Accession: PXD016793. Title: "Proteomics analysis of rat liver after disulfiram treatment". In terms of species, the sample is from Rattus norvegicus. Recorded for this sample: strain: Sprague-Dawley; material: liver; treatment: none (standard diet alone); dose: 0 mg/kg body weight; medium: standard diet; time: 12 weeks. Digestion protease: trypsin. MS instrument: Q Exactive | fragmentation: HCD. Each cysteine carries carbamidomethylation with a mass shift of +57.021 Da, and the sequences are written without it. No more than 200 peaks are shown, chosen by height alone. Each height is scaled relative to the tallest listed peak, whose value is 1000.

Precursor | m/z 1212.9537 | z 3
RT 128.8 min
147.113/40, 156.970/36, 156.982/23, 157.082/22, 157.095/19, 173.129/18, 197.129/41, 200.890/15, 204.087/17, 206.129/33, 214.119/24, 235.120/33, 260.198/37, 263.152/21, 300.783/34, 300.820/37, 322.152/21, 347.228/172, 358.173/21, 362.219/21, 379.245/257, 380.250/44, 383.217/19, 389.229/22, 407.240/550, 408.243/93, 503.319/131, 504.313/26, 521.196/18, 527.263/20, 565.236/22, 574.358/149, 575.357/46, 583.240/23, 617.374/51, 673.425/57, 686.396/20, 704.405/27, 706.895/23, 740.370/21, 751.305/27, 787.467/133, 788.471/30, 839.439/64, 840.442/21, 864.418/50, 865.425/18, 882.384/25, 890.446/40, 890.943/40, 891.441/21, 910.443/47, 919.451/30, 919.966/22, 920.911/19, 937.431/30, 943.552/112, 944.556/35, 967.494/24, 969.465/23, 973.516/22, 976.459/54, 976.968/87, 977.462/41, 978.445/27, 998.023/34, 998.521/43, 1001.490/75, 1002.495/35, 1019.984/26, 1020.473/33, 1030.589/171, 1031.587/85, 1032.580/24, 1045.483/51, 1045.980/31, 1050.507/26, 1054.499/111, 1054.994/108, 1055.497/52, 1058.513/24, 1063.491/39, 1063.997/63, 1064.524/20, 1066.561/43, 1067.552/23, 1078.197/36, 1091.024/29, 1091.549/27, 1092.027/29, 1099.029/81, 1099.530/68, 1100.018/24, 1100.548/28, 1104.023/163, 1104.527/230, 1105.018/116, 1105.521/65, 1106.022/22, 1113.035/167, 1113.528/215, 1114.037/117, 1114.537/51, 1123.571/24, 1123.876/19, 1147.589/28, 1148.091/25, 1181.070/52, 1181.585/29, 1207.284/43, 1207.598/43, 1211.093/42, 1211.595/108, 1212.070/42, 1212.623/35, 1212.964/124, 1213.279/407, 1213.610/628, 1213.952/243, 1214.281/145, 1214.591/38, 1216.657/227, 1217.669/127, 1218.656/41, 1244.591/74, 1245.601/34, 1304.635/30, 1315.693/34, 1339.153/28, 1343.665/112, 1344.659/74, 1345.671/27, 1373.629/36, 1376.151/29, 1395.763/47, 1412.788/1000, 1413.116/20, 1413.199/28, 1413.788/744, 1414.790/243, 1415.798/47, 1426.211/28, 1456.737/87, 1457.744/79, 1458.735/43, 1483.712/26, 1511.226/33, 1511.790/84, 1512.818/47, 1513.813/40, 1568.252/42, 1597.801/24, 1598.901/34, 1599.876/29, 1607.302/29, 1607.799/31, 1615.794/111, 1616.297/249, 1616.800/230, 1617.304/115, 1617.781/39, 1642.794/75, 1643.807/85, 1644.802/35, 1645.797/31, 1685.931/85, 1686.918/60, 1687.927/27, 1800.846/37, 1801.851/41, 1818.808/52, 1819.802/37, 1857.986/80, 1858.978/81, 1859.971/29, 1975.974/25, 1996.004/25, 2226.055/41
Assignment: LGVHPLSCHGWVLGEHGDSSVPVWSGVNVAGVSLK - confident, 99%
Mods: only the fixed ones | Formula: C163H250N46O47S | Calculated monoisotopic mass: 3635.8307 Da | Bond coverage: 25 of 34 | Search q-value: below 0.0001
Peak assignments:
- 147.113: y1
- 260.198: y2
- 347.228: y3
- 503.319: y5
- 574.358: y6
- 673.425: y7
- 787.467: y8
- 943.552: y10
- 1030.589: y11
- 1216.657: y12
- 1412.788: y14
- 706.895: y14^2+
- 1598.901: y16
- 1685.931: y17
- 1857.986: y19
- 998.023: y20^2+
- 1147.589: y23^2+
- 1615.794: y31^2+
- 407.240: b4
- 617.374: b6
- 704.405: b7
- 1001.490: b9
- 1058.513: b10
- 1244.591: b11
- 1343.665: b12
- 1456.737: b13
- 1642.794: b15
- 890.446: b16^2+
- 976.459: b18^2+
- 1019.984: b19^2+
- 1063.491: b20^2+
- 1113.035: b21^2+
- 1211.093: b23^2+
- 1376.151: b26^2+
- 1395.763: y14-NH3
- 1607.302: y31-NH3^2+
- 389.229: b4-H2O
- 686.396: b7-H2O
- 1054.499: b20-H2O^2+
- 1104.023: b21-H2O^2+
- 379.245: a4
- 1207.284: p-NH3^3+
- 197.129: int. VP
- 214.119: int. VN
- 235.120: int. HP
- 358.173: int. SGVN
- 527.263: int. PVWSG
- 380.250: a4 isotope
- 408.243: b4 isotope
- 575.357: y6 isotope
- 788.471: y8 isotope
- 890.943: b16^2+ isotope
- 891.441: b16^2+ 2nd isotope
- 944.556: y10 isotope
- 976.968: b18^2+ isotope
- 977.462: b18^2+ 2nd isotope
- 998.521: y20^2+ isotope
- 1002.495: b9 isotope
- 1031.587: y11 isotope
- 1054.994: b20-H2O^2+ isotope
- 1055.497: b20-H2O^2+ 2nd isotope
- 1063.997: b20^2+ isotope
- 1104.527: b21-H2O^2+ isotope
- 1113.528: b21^2+ isotope
- 1114.037: b21^2+ 2nd isotope
- 1114.537: b21^2+ 3rd isotope
- 1148.091: y23^2+ isotope
- 1211.595: b23^2+ isotope
- 1217.669: y12 isotope
- 1245.601: b11 isotope
- 1344.659: b12 isotope
- 1345.671: b12 2nd isotope
- 1413.788: y14 isotope
- 1414.790: y14 2nd isotope
- 1415.798: y14 3rd isotope
- 1457.744: b13 isotope
- 1458.735: b13 2nd isotope
- 1607.799: y31-NH3^2+ isotope
- 1616.297: y31^2+ isotope
- 1616.800: y31^2+ 2nd isotope
- 1617.304: y31^2+ 3rd isotope
- 1643.807: b15 isotope
- 1644.802: b15 2nd isotope
- 1645.797: b15 3rd isotope
- 1858.978: y19 isotope
- 1859.971: y19 2nd isotope